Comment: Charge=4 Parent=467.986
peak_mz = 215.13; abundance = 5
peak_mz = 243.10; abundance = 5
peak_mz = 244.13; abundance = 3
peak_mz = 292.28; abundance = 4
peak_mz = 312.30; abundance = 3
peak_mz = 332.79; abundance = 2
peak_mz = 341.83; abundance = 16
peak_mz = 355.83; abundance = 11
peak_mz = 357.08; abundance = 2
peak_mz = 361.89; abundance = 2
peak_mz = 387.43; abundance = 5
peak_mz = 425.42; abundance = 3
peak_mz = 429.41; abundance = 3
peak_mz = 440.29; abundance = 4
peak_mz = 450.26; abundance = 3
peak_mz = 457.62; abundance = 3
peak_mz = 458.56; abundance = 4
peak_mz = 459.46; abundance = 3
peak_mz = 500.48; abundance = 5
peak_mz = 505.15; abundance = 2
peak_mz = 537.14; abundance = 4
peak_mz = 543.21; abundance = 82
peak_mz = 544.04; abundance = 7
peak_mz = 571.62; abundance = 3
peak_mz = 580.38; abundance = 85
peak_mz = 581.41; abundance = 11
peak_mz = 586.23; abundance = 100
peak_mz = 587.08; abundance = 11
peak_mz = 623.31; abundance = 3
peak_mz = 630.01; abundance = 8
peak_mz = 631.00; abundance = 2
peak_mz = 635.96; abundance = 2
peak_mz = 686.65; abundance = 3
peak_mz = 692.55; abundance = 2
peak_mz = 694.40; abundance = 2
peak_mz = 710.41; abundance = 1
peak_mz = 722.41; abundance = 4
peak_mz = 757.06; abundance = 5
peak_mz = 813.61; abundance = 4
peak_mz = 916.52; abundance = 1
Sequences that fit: {"AVAENQPFLIEAM[Oxidation]TYR": "40%", "something unlisted": "60%"}
Precursor neutral mass: 1867.915 Da
What each peak is:
peak_mz = 215.13; abundance = 5; ann = ?
peak_mz = 243.10; abundance = 5; ann = ?
peak_mz = 244.13; abundance = 3; ann = ?
peak_mz = 292.28; abundance = 4; ann = ?
peak_mz = 312.30; abundance = 3; ann = ?
peak_mz = 332.79; abundance = 2; ann = ?
peak_mz = 341.83; abundance = 16; ann = ?
peak_mz = 355.83; abundance = 11; ann = b7(2+)
peak_mz = 357.08; abundance = 2; ann = ?
peak_mz = 361.89; abundance = 2; ann = ?
peak_mz = 387.43; abundance = 5; ann = ?
peak_mz = 425.42; abundance = 3; ann = ?
peak_mz = 429.41; abundance = 3; ann = b8(2+)
peak_mz = 440.29; abundance = 4; ann = ?
peak_mz = 450.26; abundance = 3; ann = y7(2+)
peak_mz = 457.62; abundance = 3; ann = ?
peak_mz = 458.56; abundance = 4; ann = ?
peak_mz = 459.46; abundance = 3; ann = ?
peak_mz = 500.48; abundance = 5; ann = ?
peak_mz = 505.15; abundance = 2; ann = ?
peak_mz = 537.14; abundance = 4; ann = ?
peak_mz = 543.21; abundance = 82; ann = ?
peak_mz = 544.04; abundance = 7; ann = ?
peak_mz = 571.62; abundance = 3; ann = ?
peak_mz = 580.38; abundance = 85; ann = y9(2+)
peak_mz = 581.41; abundance = 11; ann = ?
peak_mz = 586.23; abundance = 100; ann = y4
peak_mz = 587.08; abundance = 11; ann = y4 13C
peak_mz = 623.31; abundance = 3; ann = ?
peak_mz = 630.01; abundance = 8; ann = ?
peak_mz = 631.00; abundance = 2; ann = ?
peak_mz = 635.96; abundance = 2; ann = ?
peak_mz = 686.65; abundance = 3; ann = ?
peak_mz = 692.55; abundance = 2; ann = ?
peak_mz = 694.40; abundance = 2; ann = ?
peak_mz = 710.41; abundance = 1; ann = b7
peak_mz = 722.41; abundance = 4; ann = ?
peak_mz = 757.06; abundance = 5; ann = ?
peak_mz = 813.61; abundance = 4; ann = ?
peak_mz = 916.52; abundance = 1; ann = ?

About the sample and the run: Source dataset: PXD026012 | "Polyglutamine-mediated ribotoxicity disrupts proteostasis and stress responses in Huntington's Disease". The study's record names Homo sapiens and Mus musculus. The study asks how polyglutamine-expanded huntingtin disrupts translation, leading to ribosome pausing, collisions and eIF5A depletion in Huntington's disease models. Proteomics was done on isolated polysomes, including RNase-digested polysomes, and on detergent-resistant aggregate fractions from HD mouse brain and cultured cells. The sample: method: CID, ion trap MS/MS peak list (MaxQuant). The proteins were cleaved with trypsin. Low-resolution MS/MS; allow 0.5 m/z on fragment masses.